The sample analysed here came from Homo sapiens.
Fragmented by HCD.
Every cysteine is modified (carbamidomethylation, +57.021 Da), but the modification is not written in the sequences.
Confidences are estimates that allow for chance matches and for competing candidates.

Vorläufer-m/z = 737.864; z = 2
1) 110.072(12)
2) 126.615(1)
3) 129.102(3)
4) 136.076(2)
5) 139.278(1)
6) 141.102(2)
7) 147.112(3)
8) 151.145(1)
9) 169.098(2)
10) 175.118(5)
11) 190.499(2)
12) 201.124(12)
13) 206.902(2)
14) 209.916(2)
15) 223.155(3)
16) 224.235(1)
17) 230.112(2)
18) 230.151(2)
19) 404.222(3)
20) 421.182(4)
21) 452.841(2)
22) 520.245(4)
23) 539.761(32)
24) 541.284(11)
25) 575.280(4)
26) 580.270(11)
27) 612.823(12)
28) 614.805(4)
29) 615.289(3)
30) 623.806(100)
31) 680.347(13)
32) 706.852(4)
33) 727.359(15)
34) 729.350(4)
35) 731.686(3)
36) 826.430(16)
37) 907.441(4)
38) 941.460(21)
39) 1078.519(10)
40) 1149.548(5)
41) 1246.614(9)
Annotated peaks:
- y1, 175.118
- y3, 404.222
- y4, 541.284
- y5, 727.359
- y6, 826.430
- y7, 941.460
- y8, 1078.519
- y8^2, 539.761
- y9, 1149.548
- y9^2, 575.280
- y10, 1246.614
- y10^2, 623.806
- y11^2, 680.347
- y10-H2O^2, 614.805
- y10-NH3^2, 615.289
- a2, 201.124
- p-NH3^2, 729.350
- internal-PA-CO, 141.102
- internal-PA, 169.098
- internal-QT, 230.112
- internal-PAHD, 421.182
- immonium H, 110.072
Likeliest peptide: DIPAHDVWHQTR
Confidence in the match: 99%
Modified residues: none
Formula: C65H95N21O19
Calculated monoisotopic mass: 1473.7113 Da
From protein: Sphingomyelin phosphodiesterase (SMPD1, P17405)
Protein positions: 280-291